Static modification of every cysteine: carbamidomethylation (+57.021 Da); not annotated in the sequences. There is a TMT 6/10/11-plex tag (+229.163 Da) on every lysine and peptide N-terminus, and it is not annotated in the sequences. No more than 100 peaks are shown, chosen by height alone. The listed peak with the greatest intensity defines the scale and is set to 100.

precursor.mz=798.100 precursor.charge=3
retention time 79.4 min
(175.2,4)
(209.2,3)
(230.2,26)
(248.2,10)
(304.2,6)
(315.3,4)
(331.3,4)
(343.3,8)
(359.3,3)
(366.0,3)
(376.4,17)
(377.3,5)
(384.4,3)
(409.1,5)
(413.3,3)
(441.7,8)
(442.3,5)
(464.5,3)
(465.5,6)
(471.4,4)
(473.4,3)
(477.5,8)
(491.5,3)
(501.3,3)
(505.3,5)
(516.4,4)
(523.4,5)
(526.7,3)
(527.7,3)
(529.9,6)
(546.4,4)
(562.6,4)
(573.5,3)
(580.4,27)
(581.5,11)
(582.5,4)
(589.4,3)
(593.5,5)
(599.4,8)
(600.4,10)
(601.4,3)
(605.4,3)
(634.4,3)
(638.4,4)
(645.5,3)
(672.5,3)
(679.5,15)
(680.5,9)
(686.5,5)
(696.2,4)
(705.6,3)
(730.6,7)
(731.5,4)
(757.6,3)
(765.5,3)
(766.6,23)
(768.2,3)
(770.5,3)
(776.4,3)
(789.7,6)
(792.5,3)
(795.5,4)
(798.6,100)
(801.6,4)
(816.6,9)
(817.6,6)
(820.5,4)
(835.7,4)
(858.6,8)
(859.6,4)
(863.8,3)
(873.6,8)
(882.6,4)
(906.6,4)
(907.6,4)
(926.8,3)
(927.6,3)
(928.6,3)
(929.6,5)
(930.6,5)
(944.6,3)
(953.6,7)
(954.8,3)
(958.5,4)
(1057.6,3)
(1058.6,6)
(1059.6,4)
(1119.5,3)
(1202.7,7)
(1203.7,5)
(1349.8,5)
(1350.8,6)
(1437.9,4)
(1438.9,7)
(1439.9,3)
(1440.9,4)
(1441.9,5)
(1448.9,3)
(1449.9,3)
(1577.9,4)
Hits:
  LQQMQAESGFVQHVGFK	99%
Modifications: only the fixed ones | Chemical formula: C102[13C]8H172N26[15N]2O29S | Calculated monoisotopic mass: 2391.2775 Da | Matched intensity: 28% | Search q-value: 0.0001 | Protein's organism: Homo sapiens | Residues whose order the peaks leave open: F10-V11
Peak identities: 315.3 is a1, 343.3 is b1, 359.3 is y1-NH3, 376.4 is y1, 377.3 is y1 iso1, 471.4 is b2, 523.4 is y2, 573.5 is b8 2+, 580.4 is y3, 599.4 is b3, 679.5 is y4, 680.5 is y4 iso1, 730.6 is b4, 731.5 is b4 iso1, 768.2 is y12 2+, 816.6 is y5, 858.6 is b5, 859.6 is b5 iso1, 929.6 is b6, 944.6 is y6, 1058.6 is b7, 1059.6 is b7 iso1, 1202.7 is b9, 1203.7 is b9 iso1, 1448.9 is b11, 1449.9 is b11 iso1

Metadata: The sample material stems from Homo sapiens. Protein digestion was performed with trypsin. Spectra were acquired by HCD fragmentation; the instrument was Orbitrap Fusion. Fragment m/z values are accurate only to about 0.5.